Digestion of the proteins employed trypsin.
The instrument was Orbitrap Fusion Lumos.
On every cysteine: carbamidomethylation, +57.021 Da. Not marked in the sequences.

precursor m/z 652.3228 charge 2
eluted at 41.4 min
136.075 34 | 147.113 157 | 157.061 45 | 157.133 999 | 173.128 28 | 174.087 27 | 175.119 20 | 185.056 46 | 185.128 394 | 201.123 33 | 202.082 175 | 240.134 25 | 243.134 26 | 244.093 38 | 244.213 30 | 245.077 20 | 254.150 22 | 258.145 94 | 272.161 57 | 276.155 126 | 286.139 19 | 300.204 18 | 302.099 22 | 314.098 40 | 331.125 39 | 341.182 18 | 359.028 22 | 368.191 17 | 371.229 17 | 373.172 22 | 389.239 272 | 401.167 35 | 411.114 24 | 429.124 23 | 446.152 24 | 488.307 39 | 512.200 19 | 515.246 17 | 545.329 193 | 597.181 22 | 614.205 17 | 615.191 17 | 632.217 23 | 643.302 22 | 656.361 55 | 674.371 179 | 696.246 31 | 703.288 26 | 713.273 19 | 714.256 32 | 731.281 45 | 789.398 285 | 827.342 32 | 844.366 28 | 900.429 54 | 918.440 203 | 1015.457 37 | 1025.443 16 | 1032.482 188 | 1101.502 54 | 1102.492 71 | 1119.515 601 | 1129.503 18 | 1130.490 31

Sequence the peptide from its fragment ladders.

In neutral form, the 2+ precursor at m/z 652.3228 has a mass of 1302.631 Da.

The y ladder begins at 19.018 (water plus a proton) and is read from the C-terminus:
y1 147.113: +128.095 = K
y2 276.155: +129.042 = E
y3 389.239: +113.084 = L/I
y4 488.307: +99.068 = V
y5 545.329: +57.022 = G
y6 674.371: +129.042 = E
y7 789.398: +115.027 = D
y8 918.440: +129.042 = E
y9 1032.482: +114.042 = N
y10 1119.515: +87.033 = S
From the end of the y ladder to the whole peptide (MH+): 184.12 = possibly A + L/I (order not shown)

Stepping through the b ions from the N-terminus, beginning from a proton (1.007):
b2 185.128: +184.121 = possibly A + L/I (order not shown)
b3 272.161: +87.033 = S
b5 515.246: +243.085 = possibly D + Q, or E + N, or G + W (order not shown)

Together the steps give {184.121}SNEDEGVLEK, with each open stretch written as its mass. I and L are not distinguished.

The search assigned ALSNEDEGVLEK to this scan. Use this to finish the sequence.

184.121: AL, 184.121 by calculation
Calculated mass 1302.630 Da; observed 1302.631 Da.

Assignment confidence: 99%
Labelled peaks: 147.113 = y1, 157.133 = a2, 173.128 = internal LS-CO, 174.087 = internal SN-CO, 185.128 = b2, 201.123 = internal LS, 202.082 = internal SN, 243.134 = internal LE, 244.093 = internal NE, 245.077 = internal ED, 254.150 = b3-H2O, 258.145 = y2-H2O, 272.161 = b3, 276.155 = y2, 286.139 = internal EGV, 302.099 = internal DEG, 331.125 = internal SNE, 368.191 = b4-H2O, 371.229 = y3-H2O, 389.239 = y3, 401.167 = internal DEGV, 446.152 = internal SNED, 488.307 = y4, 515.246 = b5, 545.329 = y5, 656.361 = y6-H2O, 674.371 = y6, 789.398 = y7, 900.429 = y8-H2O, 918.440 = y8, 1015.457 = y9-NH3, 1032.482 = y9, 1101.502 = y10-H2O, 1102.492 = y10-NH3, 1119.515 = y10